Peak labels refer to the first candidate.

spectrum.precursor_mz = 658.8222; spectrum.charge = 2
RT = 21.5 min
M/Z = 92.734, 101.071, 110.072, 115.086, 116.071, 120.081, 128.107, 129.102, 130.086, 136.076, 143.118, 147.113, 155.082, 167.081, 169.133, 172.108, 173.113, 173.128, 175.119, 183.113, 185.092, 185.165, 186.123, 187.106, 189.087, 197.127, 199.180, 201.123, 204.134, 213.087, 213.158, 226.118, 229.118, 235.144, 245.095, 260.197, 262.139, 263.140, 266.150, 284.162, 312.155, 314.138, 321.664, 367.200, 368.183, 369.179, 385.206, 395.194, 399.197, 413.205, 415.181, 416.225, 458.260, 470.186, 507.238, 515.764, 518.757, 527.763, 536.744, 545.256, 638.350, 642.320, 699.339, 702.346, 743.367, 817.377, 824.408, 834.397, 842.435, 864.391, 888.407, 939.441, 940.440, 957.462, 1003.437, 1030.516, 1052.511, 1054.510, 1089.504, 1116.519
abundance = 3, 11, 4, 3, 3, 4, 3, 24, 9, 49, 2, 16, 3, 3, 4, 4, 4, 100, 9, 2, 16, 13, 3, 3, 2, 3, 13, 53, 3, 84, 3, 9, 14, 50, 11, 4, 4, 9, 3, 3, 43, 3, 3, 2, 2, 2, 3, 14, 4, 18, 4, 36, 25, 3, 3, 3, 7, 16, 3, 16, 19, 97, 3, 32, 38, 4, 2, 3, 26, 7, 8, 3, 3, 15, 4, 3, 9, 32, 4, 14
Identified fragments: 129.102 -> y1-H2O, 130.086 -> y1-NH3, 147.113 -> y1, 173.128 -> a2, 183.113 -> b2-H2O, 201.123 -> b2, 262.139 -> y2, 312.155 -> int. PVD, 415.181 -> int. LDAD, 458.260 -> y4, 638.350 -> y6-CH4SO, 702.346 -> y6, 817.377 -> y7, 824.408 -> y8-CH4SO, 888.407 -> y8, 939.441 -> y9-CH4SO, 940.440 -> y9-CH4SO isotope, 1003.437 -> y9, 1116.519 -> y10
Best candidate: TVLDADPM(ox)PVDK
Conf.: 99%
Chemical formula: C56H93N13O21S; Calculated monoisotopic mass: 1315.6330 Da; Residues the ladder does not order: T1-V2, P7-M8, P9-V10

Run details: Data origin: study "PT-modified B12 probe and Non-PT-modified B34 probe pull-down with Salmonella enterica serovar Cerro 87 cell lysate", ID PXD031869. The sample is from Salmonella enterica subsp. enterica serovar Cerro. Experimental condition: strain: Cerro 87; material: cell lysate pull-down; medium: LB; treatment: PT-modified DNA probe B12 pull-down. Protease used: trypsin. Analysis was carried out on Q Exactive.